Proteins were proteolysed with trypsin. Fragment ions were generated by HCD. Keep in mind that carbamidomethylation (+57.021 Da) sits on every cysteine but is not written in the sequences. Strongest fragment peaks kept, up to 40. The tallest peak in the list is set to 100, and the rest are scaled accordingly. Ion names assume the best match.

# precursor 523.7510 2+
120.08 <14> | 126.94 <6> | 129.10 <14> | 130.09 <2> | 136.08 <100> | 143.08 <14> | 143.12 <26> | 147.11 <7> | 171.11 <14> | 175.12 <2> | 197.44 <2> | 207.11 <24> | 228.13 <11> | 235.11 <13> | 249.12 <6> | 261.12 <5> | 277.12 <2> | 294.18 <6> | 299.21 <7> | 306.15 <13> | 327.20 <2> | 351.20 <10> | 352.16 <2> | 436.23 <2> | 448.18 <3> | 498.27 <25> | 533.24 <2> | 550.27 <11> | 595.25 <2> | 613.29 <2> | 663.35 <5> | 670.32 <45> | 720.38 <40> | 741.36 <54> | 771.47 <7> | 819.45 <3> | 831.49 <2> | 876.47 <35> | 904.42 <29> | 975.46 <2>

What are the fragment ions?
147.11 y1, 294.18 y2, 351.20 y3, 498.27 y4, 670.32 y6, 741.36 y7, 904.42 y8, 975.46 y9, 143.08 b2, 306.15 b3, 129.10 y1-H2O, 130.09 y1-NH3, 207.11 int. AY-CO, 235.11 int. AY, 120.08 imm. F, 136.08 imm. Y

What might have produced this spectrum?
AAYAGDFGFK - 99%

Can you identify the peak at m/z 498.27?
At m/z 498.27: y4, corresponding to the last 4 residues (FGFK), charge 1+.

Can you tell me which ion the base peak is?
m/z 136.08: imm. Y, the immonium ion of tyrosine.

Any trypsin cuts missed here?
There are none.